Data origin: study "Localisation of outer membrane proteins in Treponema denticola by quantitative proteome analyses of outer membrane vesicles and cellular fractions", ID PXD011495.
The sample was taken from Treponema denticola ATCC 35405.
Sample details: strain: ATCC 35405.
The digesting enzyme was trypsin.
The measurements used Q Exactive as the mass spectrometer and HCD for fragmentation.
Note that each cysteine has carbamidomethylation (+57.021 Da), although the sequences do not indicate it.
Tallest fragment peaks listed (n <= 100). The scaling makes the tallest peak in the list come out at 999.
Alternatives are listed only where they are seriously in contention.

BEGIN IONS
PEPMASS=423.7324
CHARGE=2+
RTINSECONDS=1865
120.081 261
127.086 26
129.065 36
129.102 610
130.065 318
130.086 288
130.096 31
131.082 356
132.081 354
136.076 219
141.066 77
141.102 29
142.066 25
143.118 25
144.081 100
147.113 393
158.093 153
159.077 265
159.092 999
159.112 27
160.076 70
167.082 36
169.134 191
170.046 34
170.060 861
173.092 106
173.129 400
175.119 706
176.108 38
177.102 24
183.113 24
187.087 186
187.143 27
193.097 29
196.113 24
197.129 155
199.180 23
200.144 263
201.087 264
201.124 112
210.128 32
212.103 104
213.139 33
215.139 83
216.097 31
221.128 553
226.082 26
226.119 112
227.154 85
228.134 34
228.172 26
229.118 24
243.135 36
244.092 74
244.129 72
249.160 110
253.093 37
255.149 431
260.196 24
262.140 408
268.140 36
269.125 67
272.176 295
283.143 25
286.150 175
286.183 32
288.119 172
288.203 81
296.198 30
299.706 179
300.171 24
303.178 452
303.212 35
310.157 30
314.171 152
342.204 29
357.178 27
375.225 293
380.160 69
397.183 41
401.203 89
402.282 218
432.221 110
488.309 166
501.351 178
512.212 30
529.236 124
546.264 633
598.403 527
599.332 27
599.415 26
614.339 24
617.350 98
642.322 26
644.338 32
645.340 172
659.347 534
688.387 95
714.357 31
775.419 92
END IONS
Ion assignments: y1-18 = 129.102; y1-17 = 130.086; a2 = 131.082; b2-18 = 141.066; y1 = 147.113; b2 = 159.077; b3-18 = 212.103; y2-18 = 244.129; y2 = 262.140; y5-18^2+ = 300.171; y3 = 375.225; y4 = 488.309; y5 = 617.350; y6 = 688.387; y7 = 775.419
Leading candidate: ASAEILDK, probability 99%
PTMs: none; Formula: C36H63N9O14; Monoisotopic mass: 845.4494 Da; Precursor error: +0.9 ppm; Matched intensity: 21%; Cleavages seen: 7 of 7; From protein: Flavin reductase like domain-containing protein (TDE_2093, Q73KX4); Stretches of unproven order: none